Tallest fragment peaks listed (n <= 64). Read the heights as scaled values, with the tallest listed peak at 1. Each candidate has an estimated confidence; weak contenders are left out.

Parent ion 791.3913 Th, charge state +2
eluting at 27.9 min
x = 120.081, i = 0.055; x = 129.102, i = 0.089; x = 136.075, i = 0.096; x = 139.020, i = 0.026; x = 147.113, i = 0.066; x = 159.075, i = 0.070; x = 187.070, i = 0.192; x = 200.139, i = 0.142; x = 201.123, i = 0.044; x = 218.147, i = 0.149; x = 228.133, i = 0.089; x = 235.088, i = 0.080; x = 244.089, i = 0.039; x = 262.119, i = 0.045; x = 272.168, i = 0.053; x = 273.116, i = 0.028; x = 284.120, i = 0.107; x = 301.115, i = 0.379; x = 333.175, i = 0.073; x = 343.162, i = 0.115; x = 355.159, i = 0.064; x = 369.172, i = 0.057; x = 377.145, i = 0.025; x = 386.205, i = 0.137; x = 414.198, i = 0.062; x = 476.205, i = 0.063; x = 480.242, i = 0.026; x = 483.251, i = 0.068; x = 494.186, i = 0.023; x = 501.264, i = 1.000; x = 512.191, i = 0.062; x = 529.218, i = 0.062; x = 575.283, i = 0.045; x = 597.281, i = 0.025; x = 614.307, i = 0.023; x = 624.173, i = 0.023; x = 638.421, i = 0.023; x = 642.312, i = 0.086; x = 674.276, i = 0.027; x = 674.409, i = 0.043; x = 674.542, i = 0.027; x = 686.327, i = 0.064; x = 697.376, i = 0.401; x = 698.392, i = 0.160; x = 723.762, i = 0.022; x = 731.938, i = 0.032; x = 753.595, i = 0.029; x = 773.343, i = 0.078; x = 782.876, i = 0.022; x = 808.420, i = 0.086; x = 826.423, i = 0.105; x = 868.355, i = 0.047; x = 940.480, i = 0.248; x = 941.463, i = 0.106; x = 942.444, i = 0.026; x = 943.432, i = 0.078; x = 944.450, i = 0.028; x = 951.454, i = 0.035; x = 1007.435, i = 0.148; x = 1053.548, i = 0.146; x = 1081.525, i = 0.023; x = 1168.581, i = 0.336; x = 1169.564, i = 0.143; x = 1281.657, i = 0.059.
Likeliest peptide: GENIDLNEPVPADAK
Match probability: 0.99
Other candidates: none in contention
Modifications: none
Calculated monoisotopic mass: 1580.7682 Da
Mass error: -0.1 ppm
Bond coverage: 11 of 14
Source protein: ATP synthase subunit beta (atpD, P37809)
Observed mass: 1580.768 Da
Specificity: one end was not made by the enzyme
Matched peaks: 129.10: y1-H2O; 147.11: y1; 159.08: a2; 187.07: b2; 200.14: y2-H2O; 201.12: y2-NH3; 218.15: y2; 228.13: internal-NI; 273.12: a3; 284.12: internal-PAD; 301.12: b3; 333.18: y3; 343.16: internal-NID; 355.16: internal-PADA; 386.21: y4-H2O; 414.20: b4; 480.24: internal-PVPAD; 483.25: y5-H2O; 501.26: y5; 512.19: b5-NH3; 529.22: b5; 614.31: a6; 642.31: b6; 697.38: y7; 782.88: prec-NH3++; 808.42: y8-H2O; 826.42: y8; 868.36: b8-NH3; 940.48: y9; 1053.55: y10; 1081.53: b10; 1168.58: y11; 1281.66: y12

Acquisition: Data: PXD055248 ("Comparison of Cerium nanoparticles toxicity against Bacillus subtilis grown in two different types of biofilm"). Species sampled: Bacillus subtilis. The study compares the proteome of Bacillus subtilis grown in two biofilm modes, pellicle biofilm and swarming, and the bacterial response to cerium oxide and SiO2 nanoparticles at high and low concentrations in each mode. Shotgun proteomics was used to find differences linked to growth mode, such as sporulation, and to nanoparticle exposure, such as iron homeostasis. Recorded for this sample: strain: NCIB3610. The peptides result from digestion with trypsin. Run on Q Exactive.